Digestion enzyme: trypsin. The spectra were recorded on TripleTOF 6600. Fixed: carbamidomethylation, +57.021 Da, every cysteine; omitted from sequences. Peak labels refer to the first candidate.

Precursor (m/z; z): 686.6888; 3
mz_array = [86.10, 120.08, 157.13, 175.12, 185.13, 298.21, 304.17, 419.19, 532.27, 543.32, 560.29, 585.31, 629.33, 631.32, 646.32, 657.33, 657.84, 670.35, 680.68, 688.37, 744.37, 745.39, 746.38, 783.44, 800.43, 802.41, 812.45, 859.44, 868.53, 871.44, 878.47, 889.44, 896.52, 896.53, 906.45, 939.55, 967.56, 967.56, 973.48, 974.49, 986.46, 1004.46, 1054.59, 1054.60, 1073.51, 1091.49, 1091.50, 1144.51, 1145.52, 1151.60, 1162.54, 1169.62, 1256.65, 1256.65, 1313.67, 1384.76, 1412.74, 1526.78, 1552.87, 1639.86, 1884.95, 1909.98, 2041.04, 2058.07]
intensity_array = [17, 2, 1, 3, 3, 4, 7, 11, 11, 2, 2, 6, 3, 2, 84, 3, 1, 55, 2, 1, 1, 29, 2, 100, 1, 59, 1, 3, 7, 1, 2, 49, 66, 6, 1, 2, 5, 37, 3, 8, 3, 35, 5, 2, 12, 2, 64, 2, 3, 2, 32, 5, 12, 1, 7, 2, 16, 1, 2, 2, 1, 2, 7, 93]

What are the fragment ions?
{"175.12": "y1 +R", "304.17": "y2 +E", "419.19": "y3 +D", "532.27": "y4 +I", "646.32": "y5 +N", "745.39": "y6 +V", "802.41": "y7 +G", "889.44": "y8 +S", "1004.46": "y9 +D", "1091.50": "y10 +S", "1162.54": "y11 +A", "670.35": "b6", "783.44": "b7 +L", "896.52": "b8 +L", "967.56": "b9 +A", "1054.59": "b10 +S", "1169.62": "b11 +D", "585.31": "b11^2+", "1256.65": "b12 +S", "1313.67": "b13 +G", "657.33": "b13^2+", "1412.74": "b14 +V", "1526.78": "b15 +N", "1639.86": "b16 +I", "871.44": "y8-H2O", "986.46": "y9-H2O", "1144.51": "y11-H2O", "1145.52": "y11-NH3", "1151.60": "b11-H2O", "868.53": "a8", "680.68": "precursor-H2O^3+", "86.10": "imm L/I"}

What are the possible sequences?
RPVTTDLLASDSGVNIDER
P(correct): 99%